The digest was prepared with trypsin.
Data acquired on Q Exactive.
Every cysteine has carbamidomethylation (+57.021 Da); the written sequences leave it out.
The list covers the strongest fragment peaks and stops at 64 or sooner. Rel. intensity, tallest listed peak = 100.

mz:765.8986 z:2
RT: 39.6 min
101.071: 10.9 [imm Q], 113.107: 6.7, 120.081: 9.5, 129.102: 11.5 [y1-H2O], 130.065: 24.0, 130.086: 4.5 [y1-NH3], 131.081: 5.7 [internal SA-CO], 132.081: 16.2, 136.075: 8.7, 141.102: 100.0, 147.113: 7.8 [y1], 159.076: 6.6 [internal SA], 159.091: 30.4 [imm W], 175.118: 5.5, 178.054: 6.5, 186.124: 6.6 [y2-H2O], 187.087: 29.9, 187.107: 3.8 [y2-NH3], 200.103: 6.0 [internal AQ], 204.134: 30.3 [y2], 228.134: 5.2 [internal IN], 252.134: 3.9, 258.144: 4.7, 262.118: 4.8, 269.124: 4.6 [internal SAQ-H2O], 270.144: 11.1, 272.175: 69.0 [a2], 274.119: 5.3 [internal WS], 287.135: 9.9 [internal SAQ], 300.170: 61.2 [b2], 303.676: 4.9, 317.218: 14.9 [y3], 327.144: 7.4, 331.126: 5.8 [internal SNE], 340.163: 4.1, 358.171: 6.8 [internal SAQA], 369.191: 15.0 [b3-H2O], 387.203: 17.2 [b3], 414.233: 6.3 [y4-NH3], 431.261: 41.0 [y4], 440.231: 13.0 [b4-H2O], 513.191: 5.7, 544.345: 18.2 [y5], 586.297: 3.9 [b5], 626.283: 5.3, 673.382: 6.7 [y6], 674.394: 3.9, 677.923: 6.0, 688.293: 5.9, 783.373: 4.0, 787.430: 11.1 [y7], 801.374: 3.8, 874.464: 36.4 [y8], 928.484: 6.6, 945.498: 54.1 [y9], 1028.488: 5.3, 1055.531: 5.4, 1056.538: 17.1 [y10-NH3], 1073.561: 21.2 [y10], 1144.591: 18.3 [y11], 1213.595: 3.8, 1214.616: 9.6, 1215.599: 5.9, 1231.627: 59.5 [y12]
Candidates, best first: {"LWSAQASNEINLGK": 0.99}
Molecular formula: C67H107N19O22 | Calculated monoisotopic mass: 1529.7838 Da | Cleavages seen: 12 of 13 | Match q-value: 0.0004 | Precursor neutral mass: 1529.783 Da | Residues the ladder does not order: L1-W2